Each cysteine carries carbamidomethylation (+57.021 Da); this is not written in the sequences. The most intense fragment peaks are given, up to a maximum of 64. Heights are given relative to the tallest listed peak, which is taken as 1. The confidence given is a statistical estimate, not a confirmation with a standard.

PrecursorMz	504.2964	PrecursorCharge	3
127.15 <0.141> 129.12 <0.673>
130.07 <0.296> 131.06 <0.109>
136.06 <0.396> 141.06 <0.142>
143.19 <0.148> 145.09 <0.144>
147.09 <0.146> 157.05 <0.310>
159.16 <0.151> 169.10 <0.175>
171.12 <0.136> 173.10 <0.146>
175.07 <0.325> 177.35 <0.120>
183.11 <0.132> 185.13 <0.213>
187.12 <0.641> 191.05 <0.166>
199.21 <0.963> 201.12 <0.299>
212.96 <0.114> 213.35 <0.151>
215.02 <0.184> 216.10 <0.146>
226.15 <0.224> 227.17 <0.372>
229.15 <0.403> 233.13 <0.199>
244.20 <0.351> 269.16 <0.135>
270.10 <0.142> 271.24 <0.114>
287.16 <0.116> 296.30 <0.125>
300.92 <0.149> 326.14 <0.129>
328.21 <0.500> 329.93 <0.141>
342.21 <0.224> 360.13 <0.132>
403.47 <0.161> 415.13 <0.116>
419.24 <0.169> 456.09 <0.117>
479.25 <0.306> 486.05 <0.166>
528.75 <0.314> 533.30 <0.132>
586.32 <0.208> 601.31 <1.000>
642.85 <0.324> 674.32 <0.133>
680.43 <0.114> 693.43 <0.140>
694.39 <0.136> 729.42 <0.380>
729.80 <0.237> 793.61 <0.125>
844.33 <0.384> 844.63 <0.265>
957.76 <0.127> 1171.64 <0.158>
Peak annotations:
175.07 y1 +R
601.31 y5
729.42 y6 +K
244.20 y6^3
844.33 y7 +D
479.25 y8^2 +L
528.75 y9^2 +V
1171.64 y10 +D
586.32 y10^2
642.85 y11^2 +L
227.17 b2 +LL
456.09 b8^2
157.05 y1-H2O
287.16 y2-NH3
199.21 a2
Shortlist:
* LLLDVLDKPSLER (confidence 99%)
Molecular formula: C68H119N17O21 | Calculated mass: 1509.8766 Da | Precursor error: -6.1 ppm | Share of listed intensity explained: 37% | Bond coverage: 8 of 12 | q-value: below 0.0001 | Source protein: ubiquitinyl hydrolase 1 (AB1Y20_018425, A0AB34JRZ3) | Location: 1066-1078 | Neutral mass: 1509.867 Da

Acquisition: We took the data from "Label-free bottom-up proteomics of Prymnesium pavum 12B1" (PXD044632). The analysed material came from Prymnesium parvum. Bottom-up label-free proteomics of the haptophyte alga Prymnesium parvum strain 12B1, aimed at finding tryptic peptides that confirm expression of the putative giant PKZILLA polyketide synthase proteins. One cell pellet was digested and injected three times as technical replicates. Conditions of this sample: strain: 12B1; material: lyophilized cell pellet; extract: tryptic peptides (urea/SDS lysate). Protein digestion was performed with trypsin. For these measurements the instrument was Orbitrap Fusion and fragmentation was done by HCD. The fragment scans are low resolution (about ±0.5 m/z).